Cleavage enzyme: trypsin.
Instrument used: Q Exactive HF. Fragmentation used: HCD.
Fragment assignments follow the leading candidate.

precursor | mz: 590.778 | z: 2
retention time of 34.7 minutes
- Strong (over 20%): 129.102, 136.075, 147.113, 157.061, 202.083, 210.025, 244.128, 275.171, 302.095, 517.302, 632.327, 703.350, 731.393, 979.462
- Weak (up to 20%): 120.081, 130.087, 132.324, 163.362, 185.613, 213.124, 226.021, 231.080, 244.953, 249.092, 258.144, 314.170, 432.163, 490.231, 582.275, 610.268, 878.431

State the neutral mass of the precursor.
First m/z − 1.00728, then × 2: 1179.541 Da.

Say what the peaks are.
y1 at 147.113 | y2 at 275.171 | y4 at 517.302 | y5 at 632.327 | y6 at 731.393 | y7 at 878.431 | b2 at 202.083 | y1-H2O at 129.102 | y1-NH3 at 130.087 | y2-NH3 at 258.144 | int(TM(+15.99)-H2O) at 231.080 | int(TM(+15.99)) at 249.092

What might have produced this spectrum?
SNTM(+15.99)VDLEQK
Estimated probability: 0.99
Competing matches: none close

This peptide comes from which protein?
Amidohydrolase (BSQ49_05870, A0A3S6QP13, Liquorilactobacillus hordei), residues 45 to 54.

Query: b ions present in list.
b2.

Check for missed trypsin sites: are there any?
There are none.

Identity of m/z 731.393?
The identity of the m/z 731.393 peak is y6: the last 6 residues (VDLEQK), charge 1+.